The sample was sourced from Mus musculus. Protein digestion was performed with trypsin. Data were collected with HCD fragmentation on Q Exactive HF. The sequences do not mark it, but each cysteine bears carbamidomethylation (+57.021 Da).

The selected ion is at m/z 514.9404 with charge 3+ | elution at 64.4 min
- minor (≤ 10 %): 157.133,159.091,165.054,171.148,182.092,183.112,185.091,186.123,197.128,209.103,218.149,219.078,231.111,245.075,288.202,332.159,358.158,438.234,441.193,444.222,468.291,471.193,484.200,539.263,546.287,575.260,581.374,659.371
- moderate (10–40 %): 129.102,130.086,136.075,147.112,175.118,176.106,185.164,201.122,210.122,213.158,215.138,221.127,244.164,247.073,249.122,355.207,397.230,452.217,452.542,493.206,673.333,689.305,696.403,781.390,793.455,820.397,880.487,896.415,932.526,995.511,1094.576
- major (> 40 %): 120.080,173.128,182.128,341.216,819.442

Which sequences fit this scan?
FTTVVDSPDLIHAK
Match confidence: very strong

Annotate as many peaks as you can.
  120.080 imm. F
  129.102 y(1)-18
  147.112 y(1)
  221.127 a(2)
  201.122 y(2)-17
  355.207 y(3)
  793.455 y(7)
  130.086 y(1)-17
  995.511 y(9)
  397.230 y(7)(2+)
  1094.576 y(10)
  696.403 y(6)
  880.487 y(8)
  249.122 b(2)
  231.111 b(2)-18
  581.374 y(5)
  468.291 y(4)
  332.159 b(3)-18
  218.149 y(2)

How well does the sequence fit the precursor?
That is an error of -6.2 ppm, since the calculated m/z is 514.9436.

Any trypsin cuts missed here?
The peptide contains none.

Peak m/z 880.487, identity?
m/z 880.487 corresponds to y(8), i.e. the last 8 residues (SPDLIHAK), charge 1+.